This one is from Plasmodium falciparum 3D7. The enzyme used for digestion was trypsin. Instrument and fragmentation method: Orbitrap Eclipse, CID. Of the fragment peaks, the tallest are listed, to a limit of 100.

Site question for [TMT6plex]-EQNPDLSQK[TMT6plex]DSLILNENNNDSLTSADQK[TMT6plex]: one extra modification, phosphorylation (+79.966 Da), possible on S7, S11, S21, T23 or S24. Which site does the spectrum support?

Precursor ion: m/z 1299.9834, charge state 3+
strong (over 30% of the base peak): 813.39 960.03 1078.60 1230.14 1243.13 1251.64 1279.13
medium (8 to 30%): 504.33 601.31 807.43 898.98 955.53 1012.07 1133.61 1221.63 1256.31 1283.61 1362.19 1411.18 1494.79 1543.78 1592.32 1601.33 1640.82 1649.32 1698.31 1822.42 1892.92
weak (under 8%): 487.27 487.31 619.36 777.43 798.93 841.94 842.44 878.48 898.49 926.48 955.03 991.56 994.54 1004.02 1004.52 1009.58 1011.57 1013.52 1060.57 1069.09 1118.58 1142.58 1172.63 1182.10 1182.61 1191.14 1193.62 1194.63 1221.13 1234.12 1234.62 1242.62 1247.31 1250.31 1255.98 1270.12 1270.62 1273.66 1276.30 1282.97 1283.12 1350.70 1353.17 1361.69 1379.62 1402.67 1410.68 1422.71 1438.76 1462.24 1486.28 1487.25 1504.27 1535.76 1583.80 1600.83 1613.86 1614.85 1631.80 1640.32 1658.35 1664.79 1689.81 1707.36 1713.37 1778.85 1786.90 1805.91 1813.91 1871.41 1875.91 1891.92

S11 bears the modification, and the peptide is [TMT6plex]-EQNPDLSQK[TMT6plex]DS[Phospho]LILNENNNDSLTSADQK[TMT6plex]. Ion(s) b10²⁺ at 807.43, b7 at 1013.52 and b10 at 1613.86: match for S11, no match for S7. What is seen for y8 at 1078.60, y12 at 1535.76 and y14 at 1778.85 fits S11 and does not fit S21. Compatible with y8 at 1078.60, y12 at 1535.76 and y14 at 1778.85: S11. Not compatible: T23.

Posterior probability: 99%
Interpreted peaks: 487.27 b2, 487.31 y2-NH3, 504.33 y2, 601.31 b3, 619.36 y3, 777.43 y5, 798.93 b10-NH3²⁺, 807.43 b10²⁺, 813.39 b5, 841.94 b11-H3PO4²⁺, 842.44 b11-H3PO4²⁺ iso1, 878.48 y6, 898.49 b12-H3PO4²⁺, 898.98 b12-H3PO4²⁺ iso1, 926.48 b6, 955.03 b13-H3PO4²⁺, 955.53 b13-H3PO4²⁺ iso1, 991.56 y7, 1004.02 b13²⁺, 1004.52 b13²⁺ iso1, 1011.57 b14-H3PO4²⁺, 1012.07 b14-H3PO4²⁺ iso1, 1013.52 b7, 1060.57 b14²⁺, 1078.60 y8, 1182.10 b16²⁺, 1182.61 b16²⁺ iso1, 1193.62 y9, 1194.63 y9 iso1, 1353.17 b19²⁺, 1361.69 b20-H3PO4²⁺, 1410.68 b20²⁺, 1411.18 b20²⁺ iso1, 1535.76 y12, 1613.86 b10, 1614.85 b10 iso1, 1640.82 y25-NH3²⁺, 1649.32 y25²⁺, 1664.79 y13, 1778.85 y14, 1875.91 b12-H2O, 1891.92 y15, 1892.92 y15 iso1